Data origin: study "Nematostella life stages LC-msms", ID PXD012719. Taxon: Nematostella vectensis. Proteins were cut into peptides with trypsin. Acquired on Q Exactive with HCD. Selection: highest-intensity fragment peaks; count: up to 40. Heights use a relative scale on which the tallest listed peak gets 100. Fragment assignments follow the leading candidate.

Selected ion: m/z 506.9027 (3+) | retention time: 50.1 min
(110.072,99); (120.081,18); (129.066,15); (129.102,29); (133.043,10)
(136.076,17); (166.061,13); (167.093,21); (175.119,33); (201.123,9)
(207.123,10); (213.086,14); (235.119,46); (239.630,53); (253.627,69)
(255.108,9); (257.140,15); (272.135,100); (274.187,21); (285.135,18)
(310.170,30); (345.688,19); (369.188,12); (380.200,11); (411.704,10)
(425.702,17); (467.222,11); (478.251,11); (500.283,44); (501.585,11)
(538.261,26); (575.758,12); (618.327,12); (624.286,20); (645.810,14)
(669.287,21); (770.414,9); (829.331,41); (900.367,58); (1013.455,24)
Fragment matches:
175.12	y1+ +R
467.22	y3+ +YE
538.26	y4+ +A
829.33	y6+ +C(+57.02)M
900.37	y7+ +A
1013.46	y8+ +L
575.76	y9++ +H
624.29	y10++ +P
272.14	b2+ +RD
369.19	b3+ +P
253.63	b4++ +H
310.17	b5++ +L
345.69	b6++ +A
425.70	b7++ +C(+57.02)
255.11	b2-NH3+
207.12	PH-CO internal
213.09	DP internal
235.12	PH internal
110.07	imm H
133.04	imm C(cam)
136.08	imm Y
Sequences that fit:
  RDPHLAC(+57.02)MAYER (prob. 99%)
PTMs: carbamidomethylation on C7
Formula: C63H99N21O19S2
Theoretical neutral mass: 1517.6868 Da
Precursor mass error: -0.3 ppm
Cleavages seen: 9 of 11
Protein match: Clathrin heavy chain (NEMVEDRAFT_v1g163153, A7RVC0)
Protein positions: 913-924
Species: Nematostella vectensis
Neutral mass: 1517.686 Da
Residues the ladder does not order: R1-D2, Y10-E11